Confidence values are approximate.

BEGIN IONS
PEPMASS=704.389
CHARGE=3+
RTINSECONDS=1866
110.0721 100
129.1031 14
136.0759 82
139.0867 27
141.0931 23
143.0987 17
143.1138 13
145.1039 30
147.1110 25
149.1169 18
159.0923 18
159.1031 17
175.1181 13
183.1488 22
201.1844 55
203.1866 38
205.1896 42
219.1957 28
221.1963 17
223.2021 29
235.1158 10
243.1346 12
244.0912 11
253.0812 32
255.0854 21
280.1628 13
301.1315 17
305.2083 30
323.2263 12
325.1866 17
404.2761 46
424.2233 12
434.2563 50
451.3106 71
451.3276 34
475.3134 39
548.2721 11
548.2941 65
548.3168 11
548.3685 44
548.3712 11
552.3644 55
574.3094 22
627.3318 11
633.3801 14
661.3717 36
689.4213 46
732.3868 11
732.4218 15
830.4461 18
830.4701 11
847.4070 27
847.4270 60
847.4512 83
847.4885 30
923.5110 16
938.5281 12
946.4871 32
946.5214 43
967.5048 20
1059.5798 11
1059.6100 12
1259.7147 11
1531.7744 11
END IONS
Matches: {"[+304.2054]-ENIADVLEAYHTK[+304.2054]": "confident"}
Molecular formula: C80[13C]14H151N23[15N]2O29
Calculated mass: 2110.1520 Da
Share of listed intensity explained: 39%
Backbone bonds with an ion: 11 of 12
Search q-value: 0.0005
Taxon: Felis catus
Residues whose order the peaks leave open: A9-Y10
Matched peaks: [(110.0721, "Imm-H"), (136.0759, "Imm-Y"), (434.2563, "b1"), (451.3106, "y1"), (548.2941, "b2"), (552.3644, "y2"), (633.3801, "a3"), (661.3717, "b3"), (689.4213, "y3"), (732.4218, "b4"), (830.4461, "y12-H2O++"), (847.4512, "b5"), (923.5110, "y5"), (946.5214, "b6"), (1059.6100, "b7")]

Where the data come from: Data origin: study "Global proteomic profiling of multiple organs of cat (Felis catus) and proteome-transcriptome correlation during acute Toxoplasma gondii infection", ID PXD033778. Source organism: Felis catus. Sample conditions: time: 7 days post-infection. Protease: trypsin. Acquired on TripleTOF 5600.